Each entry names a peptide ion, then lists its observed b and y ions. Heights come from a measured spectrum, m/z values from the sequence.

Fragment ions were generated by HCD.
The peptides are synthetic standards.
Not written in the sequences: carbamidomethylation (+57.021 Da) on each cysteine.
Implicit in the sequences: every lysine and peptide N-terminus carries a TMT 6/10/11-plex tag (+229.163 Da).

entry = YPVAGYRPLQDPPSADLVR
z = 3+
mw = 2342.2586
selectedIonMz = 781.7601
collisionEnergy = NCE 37
mass/charge;Abund;Ion
175.1190;20;y1
274.1874;2;y2
379.2138;1;y7++
387.2714;23;y3
393.2336;29;b1
427.7402;2;y8++
490.2863;1;b2
502.2984;2;y4
518.7925;6;b7++
573.3355;2;y5
589.3547;5;b3
623.8609;1;b9++
660.3918;6;b4
687.8902;3;b10++
717.4133;5;b5
745.4037;66;b11++
757.4203;5;y7
793.9301;2;b12++
854.4730;100;y8
877.9628;1;y16++
880.4766;3;b6
927.4971;1;y17++
969.5000;1;y9
976.0234;9;y18++
979.0045;10;b16++
1035.5465;2;b17++
1085.0807;1;b18++
1097.5586;27;y10
1307.6954;3;y12
//

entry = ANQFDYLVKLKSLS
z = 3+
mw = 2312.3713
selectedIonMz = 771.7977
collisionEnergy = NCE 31
mass/charge;Abund;Ion
301.2073;12;b1
415.2502;5;b2
543.3088;6;b3
567.3865;13;y6++
616.9208;12;y7++
663.4238;14;y4
673.4628;6;y8++
690.3773;2;b4
754.9944;100;y9++
769.4426;28;b9++
776.5079;13;y5
805.4042;51;b5
812.5079;5;y10++
825.9846;15;b10++
886.0421;4;y11++
950.0714;5;y12++
968.4675;5;b6
1007.0929;9;y13++
1081.5516;4;b7
1133.7659;5;y6
1180.6200;2;b8
1232.8342;2;y7
//

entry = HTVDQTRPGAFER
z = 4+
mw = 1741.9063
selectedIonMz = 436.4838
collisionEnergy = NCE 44
mass/charge;Abund;Ion
175.1190;81;y1
184.1182;43;b1++
226.1186;20;y3++
234.6420;9;b2++
304.1616;8;y2
338.6743;12;y6++
341.6897;2;b4++
367.2291;100;b1
416.7249;5;y7++
451.2299;7;y3
467.2487;11;y8++
468.2768;25;b2
522.2671;13;y4
531.2780;28;y9++
579.2885;19;y5
588.7914;23;y10++
611.3305;3;b9++
638.3256;4;y11++
676.3413;62;y6
682.3721;3;b4
//

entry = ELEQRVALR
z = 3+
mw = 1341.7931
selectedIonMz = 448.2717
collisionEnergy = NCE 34
mass/charge;Abund;Ion
175.1190;23;y1
288.2030;4;y2
307.7085;2;y5++
359.2128;8;b1
359.2401;11;y3
371.7378;100;y6++
436.2591;1;y7++
443.2532;14;b5++
458.3085;19;y4
472.2969;22;b2
492.8011;16;y8++
528.3060;21;b7++
584.8480;18;b8++
601.3395;38;b3
729.3980;2;b4
//

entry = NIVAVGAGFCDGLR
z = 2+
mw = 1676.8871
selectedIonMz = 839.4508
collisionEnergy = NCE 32
mass/charge;Abund;Ion
175.1190;27;y1
288.2030;2;y2
344.2131;53;b1
345.2245;100;y3
457.2972;54;b2
460.2514;3;y4
556.3656;51;b3
620.2820;2;y5
627.4027;49;b4
726.4711;36;b5
767.3505;1;y6
783.4926;11;b6
824.3719;8;y7
854.5297;12;b7
895.4091;7;y8
911.5512;9;b8
952.4305;39;y9
1051.4989;22;y10
1058.6196;6;b9
1122.5360;43;y11
1218.6503;2;b10
1221.6045;39;y12
1333.6772;23;b11
1334.6885;24;y13
1390.6986;3;b12
1503.7827;7;b13
//